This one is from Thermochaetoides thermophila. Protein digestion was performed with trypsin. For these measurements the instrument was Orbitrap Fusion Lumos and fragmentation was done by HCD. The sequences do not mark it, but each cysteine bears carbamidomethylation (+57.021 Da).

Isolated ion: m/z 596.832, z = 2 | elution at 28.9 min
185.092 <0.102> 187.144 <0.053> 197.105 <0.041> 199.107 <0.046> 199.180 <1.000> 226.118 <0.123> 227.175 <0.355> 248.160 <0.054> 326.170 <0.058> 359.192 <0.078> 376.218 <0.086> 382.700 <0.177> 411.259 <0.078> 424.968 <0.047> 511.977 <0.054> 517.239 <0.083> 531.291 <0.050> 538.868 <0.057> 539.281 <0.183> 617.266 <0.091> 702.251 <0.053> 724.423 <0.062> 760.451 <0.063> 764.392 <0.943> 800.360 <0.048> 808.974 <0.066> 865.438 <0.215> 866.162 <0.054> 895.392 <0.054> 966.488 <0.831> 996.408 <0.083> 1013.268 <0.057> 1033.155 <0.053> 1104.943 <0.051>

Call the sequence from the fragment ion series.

The precursor at m/z 596.832, charge 2+, has a neutral mass of 1191.649 Da.

y ladder, starting at 19.018 for water plus a proton, read from the C-terminus:
y2 248.160: +229.142 = a gap that may be K + T (this step gives no order)
y3 376.218: +128.058 = Q
y4 539.281: +163.063 = Y
y6 764.392: +225.111 = a gap that may be P + Q (this step gives no order)
y7 865.438: +101.046 = T
y8 966.488: +101.050 = T
The gap from the last y ion to the whole peptide (MH+) is 226.17, which corresponds to a gap consistent with L/I + L/I

Sequence with mass gaps: (226.17 Da)TT(225.111 Da)YQ(229.142 Da).

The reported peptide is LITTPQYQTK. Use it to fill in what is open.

- LI: calculated 226.168, observed 226.17
- PQ: calculated 225.111, observed 225.111
- TK: calculated 229.143, observed 229.142
The whole peptide comes to 1191.650 Da, against 1191.649 measured.

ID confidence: secure, 99%
Peaks accounted for: internal TP 199.107, a2+ 199.180, internal PQ 226.118, b2+ 227.175, y2+ 248.160, y3-NH3+ 359.192, y3+ 376.218, y6++ 382.700, b4-H2O+ 411.259, internal PQYQ 517.239, y4+ 539.281, y6+ 764.392, y7+ 865.438, y8+ 966.488